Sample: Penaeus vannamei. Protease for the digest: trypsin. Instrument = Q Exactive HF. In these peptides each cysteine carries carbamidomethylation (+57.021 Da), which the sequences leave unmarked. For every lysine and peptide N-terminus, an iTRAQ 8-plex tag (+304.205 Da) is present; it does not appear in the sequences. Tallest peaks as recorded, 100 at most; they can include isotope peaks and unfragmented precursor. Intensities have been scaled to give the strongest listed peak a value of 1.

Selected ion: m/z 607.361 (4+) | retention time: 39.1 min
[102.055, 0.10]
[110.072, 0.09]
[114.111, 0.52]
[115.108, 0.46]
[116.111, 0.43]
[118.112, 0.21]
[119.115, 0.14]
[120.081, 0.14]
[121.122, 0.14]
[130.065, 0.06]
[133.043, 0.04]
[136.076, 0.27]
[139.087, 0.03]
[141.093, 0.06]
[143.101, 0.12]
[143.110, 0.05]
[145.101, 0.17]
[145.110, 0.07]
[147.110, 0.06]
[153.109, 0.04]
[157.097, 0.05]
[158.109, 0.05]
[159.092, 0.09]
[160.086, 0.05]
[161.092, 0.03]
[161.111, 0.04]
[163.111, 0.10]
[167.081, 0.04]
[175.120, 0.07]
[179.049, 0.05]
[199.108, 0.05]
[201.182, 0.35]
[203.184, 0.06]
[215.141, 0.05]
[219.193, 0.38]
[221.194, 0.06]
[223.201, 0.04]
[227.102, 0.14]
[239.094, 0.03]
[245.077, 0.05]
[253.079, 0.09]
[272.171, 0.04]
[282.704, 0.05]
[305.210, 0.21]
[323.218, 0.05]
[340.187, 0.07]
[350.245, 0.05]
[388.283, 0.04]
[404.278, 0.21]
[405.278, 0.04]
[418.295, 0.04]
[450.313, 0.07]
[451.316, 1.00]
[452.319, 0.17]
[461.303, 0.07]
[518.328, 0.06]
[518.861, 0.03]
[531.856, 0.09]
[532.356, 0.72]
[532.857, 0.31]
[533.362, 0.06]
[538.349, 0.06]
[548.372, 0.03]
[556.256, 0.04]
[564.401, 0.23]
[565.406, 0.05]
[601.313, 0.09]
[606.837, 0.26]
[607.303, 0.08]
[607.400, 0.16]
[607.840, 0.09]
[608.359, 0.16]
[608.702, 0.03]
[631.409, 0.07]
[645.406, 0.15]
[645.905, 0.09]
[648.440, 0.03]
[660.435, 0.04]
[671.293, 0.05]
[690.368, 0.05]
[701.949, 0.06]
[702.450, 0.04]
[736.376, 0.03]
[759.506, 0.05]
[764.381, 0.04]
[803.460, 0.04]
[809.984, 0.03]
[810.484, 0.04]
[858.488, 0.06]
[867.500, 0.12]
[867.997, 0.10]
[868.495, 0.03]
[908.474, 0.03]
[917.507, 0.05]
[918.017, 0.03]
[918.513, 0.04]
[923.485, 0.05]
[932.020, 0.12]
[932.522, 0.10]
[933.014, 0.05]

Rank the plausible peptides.
VGGLKPELTDDEIK
Conf.: 99%

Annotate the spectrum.
451.316 y1, 564.401 y2, 282.704 y2++, 923.485 y5, 404.278 b1, 461.303 b2, 518.328 b3, 631.409 b4, 532.356 b5++, 645.406 b7++, 701.949 b8++, 809.984 b10++, 867.500 b11++, 932.020 b12++, 858.488 b11-H2O++, 340.187 internal PEL, 660.435 internal GGLK, 102.055 E immonium, 305.210 whole tag, 114.111 reporter ion, 115.108 reporter ion, 116.111 reporter ion, 118.112 reporter ion, 119.115 reporter ion, 121.122 reporter ion, 405.278 b1 isotope, 452.319 y1 isotope, 532.857 b5++ isotope, 533.362 b5++ 2nd isotope, 565.406 y2 isotope, 645.905 b7++ isotope, 702.450 b8++ isotope, 810.484 b10++ isotope, 867.997 b11++ isotope, 868.495 b11++ 2nd isotope, 932.522 b12++ isotope